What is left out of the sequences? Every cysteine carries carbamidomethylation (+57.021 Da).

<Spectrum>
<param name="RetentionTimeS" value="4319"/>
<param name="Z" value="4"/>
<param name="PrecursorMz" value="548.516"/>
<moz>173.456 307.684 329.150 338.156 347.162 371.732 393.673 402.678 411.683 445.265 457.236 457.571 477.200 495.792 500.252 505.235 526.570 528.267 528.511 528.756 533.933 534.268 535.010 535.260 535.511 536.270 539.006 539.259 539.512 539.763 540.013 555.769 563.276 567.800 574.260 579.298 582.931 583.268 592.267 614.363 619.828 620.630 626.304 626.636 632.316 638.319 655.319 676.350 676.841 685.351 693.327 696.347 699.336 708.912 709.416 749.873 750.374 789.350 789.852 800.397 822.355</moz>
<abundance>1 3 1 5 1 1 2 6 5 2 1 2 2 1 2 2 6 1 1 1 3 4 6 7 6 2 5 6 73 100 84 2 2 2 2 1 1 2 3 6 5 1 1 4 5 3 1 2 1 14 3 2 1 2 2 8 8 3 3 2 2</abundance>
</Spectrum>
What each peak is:
614.363 y(6)
307.684 y(6) 2+
371.732 y(7) 2+
445.265 y(8) 2+
495.792 y(9) 2+
619.828 y(11) 2+
685.351 y(12) 2+
457.236 y(12) 3+
749.873 y(13) 2+
500.252 y(13) 3+
800.397 y(14) 2+
533.933 y(14) 3+
505.235 b(5)
592.267 b(6)
347.162 b(7) 2+
822.355 b(8)
411.683 b(8) 2+
477.200 b(9) 2+
789.350 b(14) 2+
526.570 b(14) 3+
676.350 y(12)-H2O 2+
676.841 y(12)-NH3 2+
574.260 b(6)-H2O
338.156 b(7)-H2O 2+
402.678 b(8)-H2O 2+
457.571 y(12) 3+ isotope
534.268 y(14) 3+ isotope
750.374 y(13) 2+ isotope
789.852 b(14) 2+ isotope
Plausible peptides:
1) RSSSSSTEMM[Oxidation]TTFKPALSAR (0.85)
Modifications: oxidation on M10
Monoisotopic mass: 2190.0409 Da
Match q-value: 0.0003
From protein: SLIT-ROBO Rho GTPase-activating protein 3 (Srgap3, Q812A2)
Location: 1027-1046
Organism: Mus musculus
Observed mass: 2190.035 Da
Residues the ladder does not order: R1-S5, M10-T11, P15-R20

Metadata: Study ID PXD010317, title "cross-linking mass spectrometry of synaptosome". The sample derives from Mus musculus. Synaptosomes/microsomes isolated by sucrose-gradient centrifugation, cross-linked with 1 mM DSSO, reduced, alkylated, Lys-C/trypsin digested, SCX fractionated; C18 reversed-phase LC on Orbitrap with CID-MS2-MS3-ETD-MS2 acquisition. The sample: run type: fraction series; strain: C57BL/6; material: hippocampus; extract: synaptosome fraction; treatment: DSSO cross-linking; fraction: SCX fraction 19. Peptides were generated by digestion with trypsin. Mass spectrometer: LTQ Orbitrap Elite. Fragmentation method: CID.